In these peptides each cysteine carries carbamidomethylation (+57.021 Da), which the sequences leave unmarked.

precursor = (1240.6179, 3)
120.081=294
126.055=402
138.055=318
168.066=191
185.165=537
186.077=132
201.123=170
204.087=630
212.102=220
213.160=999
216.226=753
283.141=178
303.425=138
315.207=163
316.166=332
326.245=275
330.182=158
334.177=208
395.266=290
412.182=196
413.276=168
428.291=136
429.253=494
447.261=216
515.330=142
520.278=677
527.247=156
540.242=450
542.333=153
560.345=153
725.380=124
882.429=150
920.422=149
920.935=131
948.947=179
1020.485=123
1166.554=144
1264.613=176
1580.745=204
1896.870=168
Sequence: VLLSFPNAEQPNSVEVVGPN[+203.0794]GTTFHSFQPFEK (30%)
Identified fragments:
120.081=294 Imm-F
126.055=402 ?
138.055=318 ?
168.066=191 ?
185.165=537 a2
186.077=132 ?
201.123=170 LS internal
204.087=630 ?
212.102=220 PN internal
213.160=999 b2
216.226=753 ?
283.141=178 PNA internal
303.425=138 ?
315.207=163 ?
316.166=332 ?
326.245=275 b3
330.182=158 ?
334.177=208 ?
395.266=290 b4-H2O
412.182=196 PNAE internal
413.276=168 b4
428.291=136 ?
429.253=494 ?
447.261=216 ?
515.330=142 ?
520.278=677 y4
527.247=156 PNSVE internal
540.242=450 PNAEQ internal
542.333=153 b5-H2O
560.345=153 b5
725.380=124 ?
882.429=150 y7
920.422=149 y14++
920.935=131 ?
948.947=179 y15++
1020.485=123 ?
1166.554=144 y9
1264.613=176 ?
1580.745=204 y27++
1896.870=168 y15

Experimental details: The study's record names Homo sapiens and Mus musculus. Cleavage enzyme: trypsin. Frag. method: HCD.